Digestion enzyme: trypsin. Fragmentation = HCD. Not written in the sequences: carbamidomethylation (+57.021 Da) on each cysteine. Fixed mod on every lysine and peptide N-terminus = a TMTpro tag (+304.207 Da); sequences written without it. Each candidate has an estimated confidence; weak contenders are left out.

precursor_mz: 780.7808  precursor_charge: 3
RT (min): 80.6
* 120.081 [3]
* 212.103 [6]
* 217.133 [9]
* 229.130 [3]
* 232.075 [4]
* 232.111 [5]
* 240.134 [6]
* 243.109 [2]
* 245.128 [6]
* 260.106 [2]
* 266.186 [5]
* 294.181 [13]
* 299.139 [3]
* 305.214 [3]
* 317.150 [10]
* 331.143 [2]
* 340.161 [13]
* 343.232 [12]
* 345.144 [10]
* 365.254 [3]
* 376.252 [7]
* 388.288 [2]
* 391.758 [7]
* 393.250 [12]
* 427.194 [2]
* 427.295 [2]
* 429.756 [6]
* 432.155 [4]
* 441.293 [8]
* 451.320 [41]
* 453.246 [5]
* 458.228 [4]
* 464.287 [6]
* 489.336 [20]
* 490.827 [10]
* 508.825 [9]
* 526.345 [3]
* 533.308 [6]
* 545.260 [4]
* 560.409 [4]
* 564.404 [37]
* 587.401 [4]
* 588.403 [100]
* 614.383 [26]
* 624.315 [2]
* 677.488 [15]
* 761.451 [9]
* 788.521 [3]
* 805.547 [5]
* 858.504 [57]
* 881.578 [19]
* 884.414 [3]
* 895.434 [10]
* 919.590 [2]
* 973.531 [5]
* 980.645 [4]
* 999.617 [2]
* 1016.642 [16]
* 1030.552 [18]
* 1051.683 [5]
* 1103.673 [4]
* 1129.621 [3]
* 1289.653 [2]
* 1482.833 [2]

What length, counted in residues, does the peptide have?
16 residues long.

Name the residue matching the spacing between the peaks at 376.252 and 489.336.
Measured gap 113.084 versus residue mass 113.084: a match to leucine or isoleucine (L/I).

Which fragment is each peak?
y1 +K at 451.320, y2 +Y at 614.383, y3 +F at 761.451, y4 +P at 858.504, y4²⁺ at 429.756, y5 +D at 973.531, y6 +G at 1030.552, y7 +V at 1129.621, y8 +C at 1289.653, b1 +A at 376.252, b2 +L at 489.336, b3 +V at 588.403, b6 +PPV at 881.578, b7 +V at 980.645, b8 +A at 1051.683, b12 at 1482.833, a3 at 560.409, int. PF-CO at 217.133, int. AC at 232.075, int. CV-CO at 232.111, int. PF at 245.128, int. CV at 260.106, int. VPP at 294.181, int. VAC at 331.143, int. VPPV at 393.250, int. CVGD at 432.155, int. PPVVA at 464.287, int. PPVVAC at 624.315, imm F at 120.081, tag ion at 305.214

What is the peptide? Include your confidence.
ALVPPVVACVGDPFYK
Est. probability: 99%

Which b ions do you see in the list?
b1, b2, b3, b6, b7, b8 and b12.

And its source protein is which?
Cullin-associated NEDD8-dissociated protein 1 (Cand1, Q6ZQ38), residues 519 to 534.